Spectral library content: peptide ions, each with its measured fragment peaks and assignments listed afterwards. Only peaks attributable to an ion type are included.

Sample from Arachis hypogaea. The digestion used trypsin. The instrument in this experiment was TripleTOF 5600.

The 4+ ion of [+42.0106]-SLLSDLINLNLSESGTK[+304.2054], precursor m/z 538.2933
(912.496 91) <y6>
(894.481 137) <y6-H2O>
(825.450 136) <y5>
(807.442 141) <y5-H2O>
(696.417 337) <y4>
(678.400 374) <y4-H2O>
(671.366 57) <b6>
(609.375 260) <y3>
(591.383 126) <y3-H2O>
(552.371 142) <y2>
(540.273 137) <b5-H2O>
(451.312 999) <y1>
(429.232 285) <internal LLSD>
(425.226 87) <b4-H2O>
(356.218 477) <b3>
(342.205 94) <internal DLI>
(342.179 122) <internal NLN>
(341.216 148) <internal LIN>
(328.221 118) <a3>
(316.151 750) <internal LSD>
(305.205 256) <y3++>
(298.137 260) <internal LSD-H2O>
(296.188 217) <y3-H2O++>
(246.107 66) <internal SGT>
(243.131 699) <b2>
(225.120 981) <b2-H2O>
P(correct): 0.99